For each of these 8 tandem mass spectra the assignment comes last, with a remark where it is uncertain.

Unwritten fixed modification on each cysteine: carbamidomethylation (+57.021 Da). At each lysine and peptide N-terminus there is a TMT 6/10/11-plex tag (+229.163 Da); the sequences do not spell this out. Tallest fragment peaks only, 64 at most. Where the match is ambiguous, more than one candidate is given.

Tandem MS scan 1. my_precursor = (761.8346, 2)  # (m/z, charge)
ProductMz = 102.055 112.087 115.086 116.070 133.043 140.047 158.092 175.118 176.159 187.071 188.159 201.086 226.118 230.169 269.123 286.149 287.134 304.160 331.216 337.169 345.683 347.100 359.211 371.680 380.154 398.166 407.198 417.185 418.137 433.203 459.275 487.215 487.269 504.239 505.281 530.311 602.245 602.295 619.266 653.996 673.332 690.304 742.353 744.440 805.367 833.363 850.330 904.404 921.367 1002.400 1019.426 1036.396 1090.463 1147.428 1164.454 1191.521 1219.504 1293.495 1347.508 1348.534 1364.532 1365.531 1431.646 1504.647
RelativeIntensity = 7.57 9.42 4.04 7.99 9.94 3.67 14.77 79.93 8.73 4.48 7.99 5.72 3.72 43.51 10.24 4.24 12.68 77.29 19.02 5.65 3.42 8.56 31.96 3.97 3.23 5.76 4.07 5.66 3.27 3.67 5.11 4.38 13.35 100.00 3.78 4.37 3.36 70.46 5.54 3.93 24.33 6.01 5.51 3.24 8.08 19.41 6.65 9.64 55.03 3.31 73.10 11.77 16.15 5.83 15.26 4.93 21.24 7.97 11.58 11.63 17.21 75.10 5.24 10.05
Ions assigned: y1 +R 175.118, y2 +E 304.160, y3 +E 433.203, y4 +A 504.239, y5 +D 619.266, y6 +A 690.304, y7 +C 850.330, y8 +A 921.367, y9 +D 1036.396, y10 +Q 1164.454, b1 +E 359.211, b2 +Q 487.269, b3 +D 602.295, b4 +A 673.332, b5 +C 833.363, b6 +A 904.404, b7 +D 1019.426, b8 +A 1090.463, b9 +E 1219.504, y1-NH3 158.092, y2-H2O 286.149, y2-NH3 287.134, y4-NH3 487.215, y5-NH3 602.245, y10-NH3 1147.428, b7-NH3 1002.400, a1 331.216, a2 459.275, a5 805.367, int(DA) 187.071, int(AE) 201.086, int(DAC) 347.100, int(DACA) 418.137, imm(E) 102.055, imm(R-NH3) 112.087, imm(C(cam)) 133.043, cleaved tag 230.169
ID: EQDACADAEER - 99%
Mods: only the fixed ones
Formula: C56[13C]4H96N17[15N]O26S
Theoretical neutral mass: 1521.6568 Da
Cleavages seen: 10 of 10
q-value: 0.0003
Protein match: Myosin motor domain-containing protein (NEMVEDRAFT_v1g60683, A7RUF8)

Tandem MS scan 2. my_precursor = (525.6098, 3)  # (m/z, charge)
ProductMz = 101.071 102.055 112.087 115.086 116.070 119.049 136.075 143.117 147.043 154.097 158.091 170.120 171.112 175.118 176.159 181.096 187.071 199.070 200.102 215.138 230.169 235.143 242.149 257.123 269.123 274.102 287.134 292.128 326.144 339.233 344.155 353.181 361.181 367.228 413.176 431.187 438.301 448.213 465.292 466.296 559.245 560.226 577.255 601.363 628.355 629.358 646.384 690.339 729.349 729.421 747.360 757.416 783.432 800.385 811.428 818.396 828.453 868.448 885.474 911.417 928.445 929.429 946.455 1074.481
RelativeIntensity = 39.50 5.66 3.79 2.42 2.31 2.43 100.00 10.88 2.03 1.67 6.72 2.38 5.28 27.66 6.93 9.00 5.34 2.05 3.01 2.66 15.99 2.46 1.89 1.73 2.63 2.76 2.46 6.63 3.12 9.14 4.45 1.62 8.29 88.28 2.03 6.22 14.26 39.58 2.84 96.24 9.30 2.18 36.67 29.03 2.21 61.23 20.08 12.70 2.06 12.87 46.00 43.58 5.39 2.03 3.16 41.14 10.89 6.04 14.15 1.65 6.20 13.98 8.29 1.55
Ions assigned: y1 +R 175.118, y3 +GE 361.181, y3^2+ 181.096, y4 +S 448.213, y5 +E 577.255, y6 +L 690.339, y7 +G 747.360, y8 +A 818.396, y9 +Q 946.455, b1 +H 367.228, b2 +V 466.296, b3 +Y 629.358, b4 +Q 757.416, b5 +A 828.453, b6 +G 885.474, y1-NH3 158.091, y2-NH3 287.134, y3-NH3 344.155, y4-NH3 431.187, y5-H2O 559.245, y5-NH3 560.226, y7-H2O 729.349, y8-H2O 800.385, y9-H2O 928.445, y9-NH3 929.429, b5-NH3 811.428, b6-NH3 868.448, a1 339.233, a2 438.301, a3 601.363, a4 729.421, int(GL-CO) 143.117, int(GL) 171.112, int(GE) 187.071, int(QA) 200.102, int(AGL) 242.149, int(QAG) 257.123, int(ESG) 274.102, int(YQ) 292.128, imm(Q) 101.071, imm(E) 102.055, imm(R-NH3) 112.087, imm(Y) 136.075, cleaved tag 230.169
ID: HVYQAGLESGER - 99%
Mods: only the fixed ones
Formula: C65[13C]4H108N19[15N]O22
Theoretical neutral mass: 1573.8052 Da
Cleavages seen: 10 of 11
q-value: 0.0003
Protein match: Cytosol aminopeptidase (NEMVEDRAFT_v1g247890, A7SX56)

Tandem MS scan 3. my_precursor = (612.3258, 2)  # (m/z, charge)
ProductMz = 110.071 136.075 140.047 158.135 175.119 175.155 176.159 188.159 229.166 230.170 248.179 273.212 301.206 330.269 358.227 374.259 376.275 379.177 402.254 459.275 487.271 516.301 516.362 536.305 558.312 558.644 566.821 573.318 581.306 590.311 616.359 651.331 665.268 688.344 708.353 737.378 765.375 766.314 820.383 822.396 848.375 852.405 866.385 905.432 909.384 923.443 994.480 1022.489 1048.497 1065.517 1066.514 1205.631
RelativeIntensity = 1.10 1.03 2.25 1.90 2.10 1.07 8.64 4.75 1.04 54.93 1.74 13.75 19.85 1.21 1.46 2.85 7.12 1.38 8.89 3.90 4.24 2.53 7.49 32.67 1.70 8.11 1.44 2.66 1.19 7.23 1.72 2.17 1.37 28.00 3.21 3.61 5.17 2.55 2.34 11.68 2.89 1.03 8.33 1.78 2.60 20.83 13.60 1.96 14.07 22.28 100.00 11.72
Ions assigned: y1 +K 376.275, y2 +C 536.305, y3 +D 651.331, y4 +G 708.353, y5 +G 765.375, y6 +G 822.396, y7 +T 923.443, b1 +A 301.206, b2 +T 402.254, b3 +G 459.275, b4 +G 516.301, b5 +G 573.318, b6 +D 688.344, b7 +C 848.375, y7-H2O 905.432, a1 273.212, a2 374.259, a7 820.383, cleaved tag 230.170
ID: ATGGGDCK - 99%
Mods: only the fixed ones
Formula: C44[13C]8H88N12[15N]2O17S
Theoretical neutral mass: 1222.6382 Da
Cleavages seen: 7 of 7
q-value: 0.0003

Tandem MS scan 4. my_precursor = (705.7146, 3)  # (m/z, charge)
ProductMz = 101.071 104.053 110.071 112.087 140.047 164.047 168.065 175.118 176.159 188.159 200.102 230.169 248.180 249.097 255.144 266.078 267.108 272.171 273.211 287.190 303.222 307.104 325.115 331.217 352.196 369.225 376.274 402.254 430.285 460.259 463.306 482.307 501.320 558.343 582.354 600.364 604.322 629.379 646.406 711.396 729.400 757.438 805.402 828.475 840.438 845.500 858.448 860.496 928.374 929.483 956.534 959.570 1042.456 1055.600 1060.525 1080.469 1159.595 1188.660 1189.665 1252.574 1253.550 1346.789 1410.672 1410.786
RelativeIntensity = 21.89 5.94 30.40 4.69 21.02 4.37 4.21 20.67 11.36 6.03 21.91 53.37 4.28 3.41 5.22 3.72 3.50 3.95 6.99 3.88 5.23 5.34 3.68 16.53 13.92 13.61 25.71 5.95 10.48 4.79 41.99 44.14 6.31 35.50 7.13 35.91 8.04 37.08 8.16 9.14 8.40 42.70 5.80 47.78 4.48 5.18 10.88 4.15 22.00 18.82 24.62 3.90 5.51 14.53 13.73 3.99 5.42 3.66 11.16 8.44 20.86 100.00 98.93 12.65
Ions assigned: y1 +K 376.274, y2 +S 463.306, y3 +H 600.364, y4 +E 729.400, y5 +E 858.448, y6 +A 929.483, y7 +M 1060.525, y8 +V 1159.595, b1 +T 331.217, b2 +V 430.285, b3 +Q 558.343, b4 +A 629.379, b5 +Q 757.438, b6 +A 828.475, b7 +Q 956.534, b8 +V 1055.600, y3-H2O 582.354, y4-H2O 711.396, y5-H2O 840.438, a1 303.222, int(QA) 200.102, int(EH-H2O) 249.097, int(EH) 267.108, imm(Q) 101.071, imm(M) 104.053, imm(H) 110.071, cleaved tag 230.169
ID: TVQAQAQVMAEEHSK - 99%
Mods: only the fixed ones
Formula: C84[13C]8H153N23[15N]2O29S
Theoretical neutral mass: 2114.1196 Da
Cleavages seen: 14 of 14
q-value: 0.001
Protein match: Uncharacterized protein (NEMVEDRAFT_v1g243880, A7SA31)

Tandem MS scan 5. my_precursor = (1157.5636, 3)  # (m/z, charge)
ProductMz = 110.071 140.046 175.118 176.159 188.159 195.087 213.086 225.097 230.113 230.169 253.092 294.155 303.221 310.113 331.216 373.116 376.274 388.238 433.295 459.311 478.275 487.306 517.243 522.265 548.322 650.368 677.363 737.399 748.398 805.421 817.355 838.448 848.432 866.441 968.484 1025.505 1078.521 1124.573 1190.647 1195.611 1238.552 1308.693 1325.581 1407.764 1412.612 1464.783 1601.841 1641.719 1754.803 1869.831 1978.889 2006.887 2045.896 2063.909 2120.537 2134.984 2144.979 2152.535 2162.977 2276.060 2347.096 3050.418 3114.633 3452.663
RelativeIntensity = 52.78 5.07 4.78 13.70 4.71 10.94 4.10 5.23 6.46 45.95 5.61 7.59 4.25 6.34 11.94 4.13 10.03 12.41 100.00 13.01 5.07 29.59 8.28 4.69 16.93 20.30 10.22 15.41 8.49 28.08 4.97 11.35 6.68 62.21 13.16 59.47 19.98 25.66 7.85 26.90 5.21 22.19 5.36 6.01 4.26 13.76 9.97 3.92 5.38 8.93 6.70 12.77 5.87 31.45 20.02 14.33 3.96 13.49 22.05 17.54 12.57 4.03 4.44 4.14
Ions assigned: y1 +K 376.274, y2 +G 433.295, y3 +D 548.322, y4 +E 677.363, y5 +A 748.398, y6 +G 805.421, y7 +Y 968.484, y8 +G 1025.505, y9 +V 1124.573, y10 +A 1195.611, y11 +L 1308.693, y12 +V 1407.764, y13 +G 1464.783, y14 +H 1601.841, b1 +T 331.216, b2 +G 388.238, b3 +V 487.306, b4 +Y 650.368, b5 +S 737.399, b6 +E 866.441, b8 +PD 1078.521, b9 +C 1238.552, b10 +S 1325.581, b11 +S 1412.612, b13 +TQ 1641.719, b14 +L 1754.803, b15 +D 1869.831, b16 +H 2006.887, b17 +G 2063.909, b18 +V 2162.977, b19 +L 2276.060, b20 +A 2347.096, b6-H2O 848.432, b17-H2O 2045.896, b18-H2O 2144.979, a1 303.221, a3 459.311, a6 838.448, a16 1978.889, a18 2134.984, int(HG) 195.087, int(PD) 213.086, int(DH-CO) 225.097, int(TQ) 230.113, int(DH) 253.092, int(HGV) 294.155, int(DHG) 310.113, int(PDC) 373.116, imm(H) 110.071, cleaved tag 230.169
ID: TGVYSEPDCSSTQLDHGVLAVGYGAEDGK - 99%
Mods: only the fixed ones
Formula: C143[13C]8H234N36[15N]2O53S
Theoretical neutral mass: 3469.6713 Da
Cleavages seen: 26 of 28
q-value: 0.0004
Protein match: Cathepsin L (NEMVEDRAFT_v1g180651, A7RPY5)

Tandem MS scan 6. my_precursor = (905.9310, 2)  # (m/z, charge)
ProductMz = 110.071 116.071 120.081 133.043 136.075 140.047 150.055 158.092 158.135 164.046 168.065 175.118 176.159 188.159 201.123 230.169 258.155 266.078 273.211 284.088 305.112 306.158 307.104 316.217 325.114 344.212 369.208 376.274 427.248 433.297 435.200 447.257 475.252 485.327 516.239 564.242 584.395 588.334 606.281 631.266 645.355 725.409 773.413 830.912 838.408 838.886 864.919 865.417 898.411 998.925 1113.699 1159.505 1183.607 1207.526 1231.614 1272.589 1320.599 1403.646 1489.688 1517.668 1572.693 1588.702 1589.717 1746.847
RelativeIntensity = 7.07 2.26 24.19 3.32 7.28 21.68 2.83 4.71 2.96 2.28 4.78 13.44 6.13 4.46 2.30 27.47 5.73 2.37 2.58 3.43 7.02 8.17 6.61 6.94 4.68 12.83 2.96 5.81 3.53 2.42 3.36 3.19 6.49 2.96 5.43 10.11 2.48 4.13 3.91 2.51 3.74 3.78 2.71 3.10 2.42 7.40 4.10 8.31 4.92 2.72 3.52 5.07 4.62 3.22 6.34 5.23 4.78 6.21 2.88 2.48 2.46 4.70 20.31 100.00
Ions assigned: y1 +R 175.118, b1 +N 344.212, b2 +M 475.252, b3 +L 588.334, b4 +G 645.355, b5 +Q 773.413, b9 1231.614, b11 +EE 1489.688, y1-NH3 158.092, y2-CH4SO 258.155, y4-CH4SO 516.239, y5-CH4SO 631.266, y12-CH4SO 1403.646, a1 316.217, a2 447.257, cleaved tag 230.169
ID: NMLGQTLEDEEM[Oxidation]R - 70% / NM[Oxidation]LGQTLEDEEMR - 15%
The site of the modification is ambiguous.
Protein match: Uncharacterized protein (NEMVEDRAFT_v1g180953, A7RQZ2)

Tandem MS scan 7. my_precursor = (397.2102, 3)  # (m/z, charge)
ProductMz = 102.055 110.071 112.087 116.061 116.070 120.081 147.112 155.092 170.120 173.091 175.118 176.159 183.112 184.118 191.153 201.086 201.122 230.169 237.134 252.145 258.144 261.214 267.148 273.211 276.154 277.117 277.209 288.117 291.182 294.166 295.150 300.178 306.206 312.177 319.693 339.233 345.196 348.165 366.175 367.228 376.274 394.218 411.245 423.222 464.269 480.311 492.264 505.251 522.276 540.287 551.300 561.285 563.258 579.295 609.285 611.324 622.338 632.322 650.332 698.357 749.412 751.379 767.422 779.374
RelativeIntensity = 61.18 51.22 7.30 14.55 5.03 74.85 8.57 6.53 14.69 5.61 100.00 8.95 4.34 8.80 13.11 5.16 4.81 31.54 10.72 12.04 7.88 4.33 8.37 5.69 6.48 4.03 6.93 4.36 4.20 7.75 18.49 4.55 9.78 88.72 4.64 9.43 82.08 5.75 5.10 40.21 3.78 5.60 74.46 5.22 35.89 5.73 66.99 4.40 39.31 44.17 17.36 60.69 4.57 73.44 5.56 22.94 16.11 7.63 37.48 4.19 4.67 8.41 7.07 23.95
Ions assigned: y1 +R 175.118, y2 +H 312.177, y3 +V 411.245, y4 +E 540.287, y5 +A 611.324, y6 +S 698.357, b1 +D 345.196, b2 +F 492.264, b3 +S 579.295, b4 +A 650.332, b5 +E 779.374, y2-H2O 294.166, y2-NH3 295.150, y3-NH3 394.218, y4-H2O 522.276, b3-H2O 561.285, b4-H2O 632.322, a2 464.269, a3 551.300, a4 622.338, a5 751.379, int(AE-CO) 173.091, int(AE) 201.086, int(VH) 237.134, int(SAE) 288.117, int(EVH-H2O) 348.165, int(EVH) 366.175, imm(E) 102.055, imm(H) 110.071, imm(R-NH3) 112.087, imm(F) 120.081, cleaved tag 230.169
ID: DFSAEVHR - 99%
Mods: only the fixed ones
Formula: C49[13C]4H81N14[15N]O16
Theoretical neutral mass: 1188.6090 Da
Cleavages seen: 7 of 7
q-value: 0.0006

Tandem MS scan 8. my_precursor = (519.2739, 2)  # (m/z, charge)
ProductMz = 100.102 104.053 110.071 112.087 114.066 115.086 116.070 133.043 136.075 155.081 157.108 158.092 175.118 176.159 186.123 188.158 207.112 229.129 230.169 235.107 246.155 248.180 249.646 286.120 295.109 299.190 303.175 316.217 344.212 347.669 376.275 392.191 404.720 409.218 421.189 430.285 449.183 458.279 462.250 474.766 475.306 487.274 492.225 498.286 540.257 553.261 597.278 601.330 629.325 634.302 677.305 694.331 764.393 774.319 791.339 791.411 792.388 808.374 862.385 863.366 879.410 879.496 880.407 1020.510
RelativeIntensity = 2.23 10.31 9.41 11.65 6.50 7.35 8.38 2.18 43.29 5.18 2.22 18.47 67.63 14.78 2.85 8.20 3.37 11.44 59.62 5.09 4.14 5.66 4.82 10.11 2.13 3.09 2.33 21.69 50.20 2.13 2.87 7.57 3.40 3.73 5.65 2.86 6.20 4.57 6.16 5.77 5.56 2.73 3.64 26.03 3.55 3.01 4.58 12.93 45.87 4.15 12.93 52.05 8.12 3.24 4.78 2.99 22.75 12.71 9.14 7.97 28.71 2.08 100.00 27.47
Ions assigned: y1 +R 175.118, y2 +A 246.155, y3 +Y 409.218, y4 +M 540.257, y5 +G 597.278, y6 +P 694.331, y6^2+ 347.669, b1 +N 344.212, b3 +PG 498.286, b4 +M 629.325, b5 +Y 792.388, y1-H2O 157.108, y1-NH3 158.092, y2-NH3 229.129, y3-NH3 392.191, y6-NH3 677.305, a1 316.217, a4 601.330, a5 764.393, int(PG) 155.081, int(YA-CO) 207.112, int(YA) 235.107, int(PGM) 286.120, int(MY) 295.109, int(PGMY) 449.183, imm(M) 104.053, imm(R-NH3) 112.087, imm(Y) 136.075, cleaved tag 230.169
ID: NPGMYAR - 99%
Mods: only the fixed ones
Formula: C42[13C]4H73N12[15N]O12S
Theoretical neutral mass: 1036.5327 Da
Cleavages seen: 6 of 6
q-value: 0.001
Protein match: Fukutin-related protein (NEMVEDRAFT_v1g247892, A7SX58)

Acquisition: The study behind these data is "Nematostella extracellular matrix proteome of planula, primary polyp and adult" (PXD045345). The sample analysed here came from Nematostella vectensis. Proteolysis was carried out with trypsin. What were the spectra measured on? Q Exactive.